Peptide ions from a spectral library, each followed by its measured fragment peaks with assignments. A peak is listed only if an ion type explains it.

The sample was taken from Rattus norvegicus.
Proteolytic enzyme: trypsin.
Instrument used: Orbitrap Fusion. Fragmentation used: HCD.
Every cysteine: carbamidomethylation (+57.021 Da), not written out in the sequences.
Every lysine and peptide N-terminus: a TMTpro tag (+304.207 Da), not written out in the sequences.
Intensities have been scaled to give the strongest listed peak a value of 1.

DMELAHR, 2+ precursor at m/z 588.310
158.092 (I=0.09) y_1-NH3
175.119 (I=1.00) y_1
295.151 (I=0.16) y_2-NH3
305.214 (I=0.41) cleaved tag
312.178 (I=0.16) y_2
366.188 (I=0.13) y_3-NH3
383.214 (I=0.15) y_3
496.299 (I=0.31) y_4
551.281 (I=0.11) b_2
579.799 (I=0.14) precursor-NH3^2
652.328 (I=0.15) a_3
680.323 (I=0.49) b_3
756.381 (I=1.00) y_6
765.412 (I=0.11) a_4
793.408 (I=0.32) b_4
864.444 (I=0.32) b_5
Match confidence: firm

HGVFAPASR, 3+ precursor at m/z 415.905
120.081 (I=0.53) immonium F
141.102 (I=0.10) AP-CO internal
158.092 (I=0.12) y_1-NH3
169.097 (I=0.14) AP internal
175.119 (I=0.35) y_1
215.624 (I=0.10) y_4^2
221.640 (I=1.00) b_1^2
245.125 (I=0.08) y_2-NH3
250.151 (I=0.43) b_2^2
256.129 (I=0.05) PAS internal
262.151 (I=0.06) y_2
299.685 (I=0.07) b_3^2
305.214 (I=0.38) cleaved tag
316.162 (I=0.08) y_3-NH3
333.188 (I=0.15) y_3
412.230 (I=0.04) y_4-H2O
413.214 (I=0.18) y_4-NH3
414.278 (I=0.11) a_1
430.241 (I=0.40) y_4
442.273 (I=0.21) b_1
484.250 (I=0.03) y_5-NH3
499.295 (I=0.40) b_2
501.278 (I=0.14) y_5
570.368 (I=0.06) a_3
598.363 (I=0.07) b_3
648.346 (I=0.16) y_6
Match confidence: firm

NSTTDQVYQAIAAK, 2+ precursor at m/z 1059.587
136.076 (I=0.07) immonium Y
244.093 (I=0.07) DQ internal
292.129 (I=0.09) YQ internal
305.214 (I=0.41) cleaved tag
363.166 (I=0.07) YQA internal
391.262 (I=0.09) a_1
419.257 (I=0.31) b_1
451.320 (I=1.00) y_1
478.294 (I=0.06) a_2
506.289 (I=0.15) b_2
522.357 (I=0.57) y_2
593.394 (I=0.69) y_3
607.337 (I=0.21) b_3
706.478 (I=0.17) y_4
708.384 (I=0.10) b_4
777.515 (I=0.25) y_5
823.411 (I=0.56) b_5
905.573 (I=0.12) y_6
923.474 (I=0.08) a_6
951.470 (I=0.50) b_6
1022.539 (I=0.06) a_7
1023.547 (I=0.08) a_7 13C
1050.537 (I=0.39) b_7
1051.081 (I=0.08) precursor-NH3^2
1068.635 (I=0.13) y_7
1213.602 (I=0.11) b_8
1214.604 (I=0.15) b_8 13C
1341.661 (I=0.14) b_9
1342.662 (I=0.15) b_9 13C
Match confidence: firm

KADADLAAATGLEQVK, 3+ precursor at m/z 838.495
305.214 (I=0.16) cleaved tag
369.261 (I=0.04) b_1^2
451.320 (I=1.00) y_1
462.293 (I=0.37) b_3^2
497.812 (I=0.04) b_4^2
550.388 (I=0.51) y_2
555.325 (I=0.93) b_5^2
611.867 (I=0.52) b_6^2
647.386 (I=0.87) b_7^2
660.435 (I=0.05) y_3-H2O
661.419 (I=0.11) y_3-NH3
678.446 (I=0.25) y_3
682.904 (I=0.71) b_8^2
718.423 (I=0.36) b_9^2
737.516 (I=0.09) b_1
759.941 (I=0.15) b_10-H2O^2
768.947 (I=0.14) b_10^2
788.452 (I=0.11) b_11-H2O^2
789.480 (I=0.06) y_4-H2O
797.457 (I=0.13) b_11^2
797.959 (I=0.19) b_11^2 13C
807.489 (I=0.23) y_4
918.520 (I=0.07) b_13^2
920.574 (I=0.05) y_5
923.578 (I=0.07) b_3
977.594 (I=0.17) y_6
1078.642 (I=0.11) y_7
1109.644 (I=0.12) b_5
1149.677 (I=0.07) y_8
1220.715 (I=0.05) y_9
1222.726 (I=0.07) b_6
1293.764 (I=0.10) b_7
1364.802 (I=0.04) b_8
1365.803 (I=0.06) b_8 13C
Match confidence: firm